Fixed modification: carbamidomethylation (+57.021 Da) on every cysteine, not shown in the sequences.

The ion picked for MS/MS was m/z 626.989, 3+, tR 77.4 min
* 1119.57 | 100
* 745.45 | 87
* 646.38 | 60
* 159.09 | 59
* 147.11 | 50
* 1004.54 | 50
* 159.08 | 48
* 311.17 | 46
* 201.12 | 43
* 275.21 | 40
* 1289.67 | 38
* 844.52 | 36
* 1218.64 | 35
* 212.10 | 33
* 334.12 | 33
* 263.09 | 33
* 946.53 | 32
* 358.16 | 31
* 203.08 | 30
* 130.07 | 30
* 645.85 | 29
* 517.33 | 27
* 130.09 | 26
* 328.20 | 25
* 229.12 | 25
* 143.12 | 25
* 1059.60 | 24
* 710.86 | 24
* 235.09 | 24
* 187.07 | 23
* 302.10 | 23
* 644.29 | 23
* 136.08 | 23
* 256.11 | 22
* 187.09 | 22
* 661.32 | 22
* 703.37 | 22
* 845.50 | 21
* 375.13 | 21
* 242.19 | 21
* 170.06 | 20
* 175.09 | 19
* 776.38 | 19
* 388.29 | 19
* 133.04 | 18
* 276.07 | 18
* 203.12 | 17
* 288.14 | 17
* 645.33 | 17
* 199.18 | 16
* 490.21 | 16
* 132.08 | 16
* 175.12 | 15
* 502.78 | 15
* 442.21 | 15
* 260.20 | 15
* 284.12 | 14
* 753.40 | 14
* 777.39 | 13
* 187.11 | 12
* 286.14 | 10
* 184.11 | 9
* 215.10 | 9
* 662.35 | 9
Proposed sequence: [+43.0058]-KGVMMAVDCVVEELKK
Certainty: fair
Could also be: K[+43.0058]GVMMAVDCVVEELKK (speculative)
The doubt is over which residue is modified.
Species: Dreissena polymorpha; Neutral mass: 1877.945 Da
Interpreted peaks, taking the likeliest candidate:
m/z 1119.57: y9+
m/z 745.45: y6+
m/z 646.38: y5+
m/z 147.11: y1+
m/z 1004.54: y8+
m/z 311.17: b3-NH3+
m/z 201.12: internal VE-CO
m/z 275.21: y2+
m/z 1289.67: y11+
m/z 844.52: y7+
m/z 1218.64: y10+
m/z 212.10: b2-NH3+
m/z 334.12: internal MMA
m/z 263.09: internal MM
m/z 358.16: internal VEE
m/z 203.08: internal MA
m/z 517.33: y4+
m/z 130.09: y1-NH3+
m/z 328.20: b3+
m/z 229.12: internal VE
m/z 710.86: y12++
m/z 235.09: internal MM-CO
m/z 644.29: b6-NH3+
m/z 661.32: b6+
m/z 375.13: internal VDC
m/z 242.19: internal LK
m/z 175.09: internal MA-CO
m/z 776.38: y13++
m/z 388.29: y3+
m/z 133.04: imm(C(cam))
m/z 276.07: internal DC
m/z 288.14: internal GVM
m/z 645.33: y11++
m/z 502.78: y8++
m/z 442.21: b4-NH3+
m/z 187.11: internal VD-CO
m/z 286.14: internal AVD
m/z 215.10: internal VD

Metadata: Origin (species): Dreissena polymorpha. Protease for the digest: trypsin. The mass spectrometer used for acquisition was Q Exactive HF.